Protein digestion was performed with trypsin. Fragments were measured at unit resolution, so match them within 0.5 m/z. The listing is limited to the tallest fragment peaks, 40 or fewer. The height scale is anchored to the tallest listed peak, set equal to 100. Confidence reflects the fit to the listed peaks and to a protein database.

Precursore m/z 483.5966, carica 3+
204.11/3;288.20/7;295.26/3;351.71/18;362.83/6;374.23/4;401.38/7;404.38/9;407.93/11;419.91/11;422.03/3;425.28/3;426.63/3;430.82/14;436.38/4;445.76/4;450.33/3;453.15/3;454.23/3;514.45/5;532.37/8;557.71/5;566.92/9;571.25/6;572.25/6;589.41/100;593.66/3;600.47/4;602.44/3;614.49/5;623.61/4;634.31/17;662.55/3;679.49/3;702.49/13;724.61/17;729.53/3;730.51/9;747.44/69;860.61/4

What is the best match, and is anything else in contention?
1. LNQYDLLGQSIGK (confidence 99%)

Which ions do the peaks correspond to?
204.11 → y2+
404.38 → y4+
532.37 → y5+
589.41 → y6+
295.26 → y6++
702.49 → y7+
351.71 → y7++
634.31 → b5+
747.44 → b6+
374.23 → b6++
860.61 → b7+
430.82 → b7++
566.92 → b10++
450.33 → b8-H2O++
614.49 → b11-H2O++

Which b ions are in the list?
b5, b6, b7 and b10.